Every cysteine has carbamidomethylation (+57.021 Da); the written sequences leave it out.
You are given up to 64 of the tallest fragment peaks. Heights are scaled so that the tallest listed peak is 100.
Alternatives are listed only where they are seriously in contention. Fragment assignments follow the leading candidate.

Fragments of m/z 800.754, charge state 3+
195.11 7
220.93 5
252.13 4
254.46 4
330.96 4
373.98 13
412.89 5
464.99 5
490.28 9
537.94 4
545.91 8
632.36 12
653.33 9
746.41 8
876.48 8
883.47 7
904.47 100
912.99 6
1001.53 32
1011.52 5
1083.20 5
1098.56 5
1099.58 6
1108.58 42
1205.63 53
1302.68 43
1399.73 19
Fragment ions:
mz,ion
632.36,y6
746.41,y7
883.47,y8
1011.52,y10
1108.58,y11
1205.63,y12
1302.68,y13
1399.73,y14
490.28,b4
653.33,b5
904.47,b8
1001.53,b9
1098.56,b10
876.48,a8
195.11,PP internal
252.13,PPG internal
Rank 1: GIYRYPPGPPPPPGAHNPTSTVK
Confidence: 99%
Not ruled out: n/a
Molecular formula: C111H166N30O30
Share of listed intensity explained: 85%
Bonds covered: 11 of 22
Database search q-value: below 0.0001
Observed mass: 2399.240 Da
Order taken from the database: G1-R4, P6-G8, G14-A15, P18-K23

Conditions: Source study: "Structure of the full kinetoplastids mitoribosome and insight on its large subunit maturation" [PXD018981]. Organisms in this study: Leishmania tarentolae and Trypanosoma cruzi cruzi. Protease used: trypsin. Measurements were performed with Q Exactive as the instrument.